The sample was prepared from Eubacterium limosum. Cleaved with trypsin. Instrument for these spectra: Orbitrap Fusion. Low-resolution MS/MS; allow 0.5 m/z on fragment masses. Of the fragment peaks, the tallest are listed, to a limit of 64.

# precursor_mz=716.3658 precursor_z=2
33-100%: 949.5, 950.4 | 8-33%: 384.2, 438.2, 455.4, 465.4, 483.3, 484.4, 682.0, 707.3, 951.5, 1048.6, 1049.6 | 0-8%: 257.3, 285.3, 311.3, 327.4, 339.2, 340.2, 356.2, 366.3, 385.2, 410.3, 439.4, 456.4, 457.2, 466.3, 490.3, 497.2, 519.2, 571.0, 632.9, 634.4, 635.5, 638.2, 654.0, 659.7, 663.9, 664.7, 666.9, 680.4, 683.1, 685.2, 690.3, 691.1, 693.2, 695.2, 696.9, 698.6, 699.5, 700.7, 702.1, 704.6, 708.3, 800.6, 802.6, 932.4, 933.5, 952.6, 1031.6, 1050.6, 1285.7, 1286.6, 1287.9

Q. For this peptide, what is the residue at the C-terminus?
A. K, that is, lysine.

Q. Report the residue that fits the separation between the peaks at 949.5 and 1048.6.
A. It works out to 99.1, which fits valine (V) (residue mass 99.1).

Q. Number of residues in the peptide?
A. The peptide is 15 residues long.

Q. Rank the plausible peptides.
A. {"VGAGVVPMSSGNTQK": 0.99}

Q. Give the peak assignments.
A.
634.4 y6
949.5 y9
1048.6 y10
666.9 y14++
285.3 b4
384.2 b5
483.3 b6
465.4 b6-H2O
356.2 a5
455.4 a6
707.3 p-H2O++
466.3 b6-H2O isotope
484.4 b6 isotope
635.5 y6 isotope
950.4 y9 isotope
1049.6 y10 isotope

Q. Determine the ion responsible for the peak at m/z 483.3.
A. m/z 483.3 is due to b6, that is, the first 6 residues (VGAGVV), charge 1+.

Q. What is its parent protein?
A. Phenylacetate-coenzyme A ligase (B2M23_18575, A0AAC9QWK8), residues 150 to 164; number of other genes with the same peptide: 2.

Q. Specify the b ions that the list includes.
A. b4, b5 and b6.